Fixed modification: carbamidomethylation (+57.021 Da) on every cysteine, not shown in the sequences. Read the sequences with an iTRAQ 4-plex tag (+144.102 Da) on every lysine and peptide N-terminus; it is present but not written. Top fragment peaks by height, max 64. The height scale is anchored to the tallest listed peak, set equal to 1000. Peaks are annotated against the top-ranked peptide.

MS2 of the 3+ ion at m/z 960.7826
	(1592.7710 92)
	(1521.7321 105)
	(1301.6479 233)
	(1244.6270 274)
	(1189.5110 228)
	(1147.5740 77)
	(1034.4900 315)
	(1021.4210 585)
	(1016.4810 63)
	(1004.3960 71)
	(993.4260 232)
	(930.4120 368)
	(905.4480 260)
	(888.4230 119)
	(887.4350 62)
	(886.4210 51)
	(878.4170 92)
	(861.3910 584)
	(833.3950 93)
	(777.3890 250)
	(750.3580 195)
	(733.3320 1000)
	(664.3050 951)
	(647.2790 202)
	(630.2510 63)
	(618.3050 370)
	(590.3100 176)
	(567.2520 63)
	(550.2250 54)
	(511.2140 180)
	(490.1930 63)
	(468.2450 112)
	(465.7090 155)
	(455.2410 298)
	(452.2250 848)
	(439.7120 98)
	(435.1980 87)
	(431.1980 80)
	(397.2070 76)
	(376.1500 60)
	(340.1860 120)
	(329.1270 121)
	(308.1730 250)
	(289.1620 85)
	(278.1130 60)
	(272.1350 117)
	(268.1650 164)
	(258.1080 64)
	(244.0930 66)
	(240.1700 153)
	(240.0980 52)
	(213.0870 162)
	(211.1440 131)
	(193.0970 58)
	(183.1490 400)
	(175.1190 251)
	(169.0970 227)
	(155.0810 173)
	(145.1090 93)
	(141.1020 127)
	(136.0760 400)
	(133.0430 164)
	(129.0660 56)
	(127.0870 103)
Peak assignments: 127.0870 = GP-CO internal, 129.0660 = AG internal, 133.0430 = Imm-C(cam), 136.0760 = Imm-Y, 141.1020 = PA-CO internal, 145.1090 = tag ion, 155.0810 = GP internal, 169.0970 = PA internal, 175.1190 = y1, 183.1490 = PI-CO internal, 211.1440 = PI internal, 213.0870 = PD internal, 240.0980 = EQ-H2O internal, 244.0930 = DQ internal, 258.1080 = EQ internal, 268.1650 = PAV internal, 272.1350 = y2-NH3, 278.1130 = YN internal, 289.1620 = y2, 308.1730 = b1, 329.1270 = CPA internal, 340.1860 = PIE internal, 376.1500 = PDY internal, 397.2070 = GPIE internal, 435.1980 = y3-NH3, 452.2250 = y3, 455.2410 = b2, 468.2450 = PIEQ internal, 490.1930 = PDYN internal, 550.2250 = y4-NH3, 567.2520 = y4, 590.3100 = a3, 618.3050 = b3, 647.2790 = y5-NH3, 664.3050 = y5, 733.3320 = b4, 777.3890 = y6, 833.3950 = a5, 861.3910 = b5, 887.4350 = y7-H2O, 888.4230 = y7-NH3, 905.4480 = y7, 993.4260 = a6, 1004.3960 = b6-NH3, 1016.4810 = y8-H2O, 1021.4210 = b6, 1034.4900 = y8, 1147.5740 = y9, 1189.5110 = b8, 1244.6270 = y10, 1301.6479 = y11, 1521.7321 = y13, 1592.7710 = y14
Likeliest peptide: YFYDQCPAVAGYGPIEQLPDYNR
Match probability: 0.99
Chemical formula: C129[13C]3H186N31[15N]O39S; Precursor error: -3.0 ppm; Intensity explained: 88%; Protein: Cytochrome b-c1 complex subunit 1, mitochondrial (Uqcrc1, Q9CZ13); Residues: 448-470; Stretches of unproven order: P7-A8, G11-Y12

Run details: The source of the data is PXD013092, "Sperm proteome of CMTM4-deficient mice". Organism(s): Mus musculus. The proteins had been digested by trypsin. Acquired on Q Exactive.